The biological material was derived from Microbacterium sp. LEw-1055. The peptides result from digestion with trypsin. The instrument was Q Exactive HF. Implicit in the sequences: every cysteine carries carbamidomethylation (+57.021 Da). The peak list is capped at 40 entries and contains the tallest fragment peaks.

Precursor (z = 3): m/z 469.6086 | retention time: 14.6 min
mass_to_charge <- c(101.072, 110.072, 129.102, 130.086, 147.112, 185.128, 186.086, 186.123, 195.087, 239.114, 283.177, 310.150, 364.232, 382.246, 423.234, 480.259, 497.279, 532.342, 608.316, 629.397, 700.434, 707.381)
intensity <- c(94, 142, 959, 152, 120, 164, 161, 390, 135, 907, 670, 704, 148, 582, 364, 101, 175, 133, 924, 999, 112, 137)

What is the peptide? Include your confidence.
THAIGQVAPGKVTK [99%]

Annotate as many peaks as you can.
y1 at 147.112 | y5 at 532.342 | y6 at 629.397 | y7 at 700.434 | b2 at 239.114 | b3 at 310.150 | b4 at 423.234 | b5 at 480.259 | b6 at 608.316 | b7 at 707.381 | y1-H2O at 129.102 | y1-NH3 at 130.086 | AI internal at 185.128 | GQ internal at 186.086 | GK internal at 186.123 | PGK internal at 283.177 | PGKV internal at 382.246 | immonium Q at 101.072 | immonium H at 110.072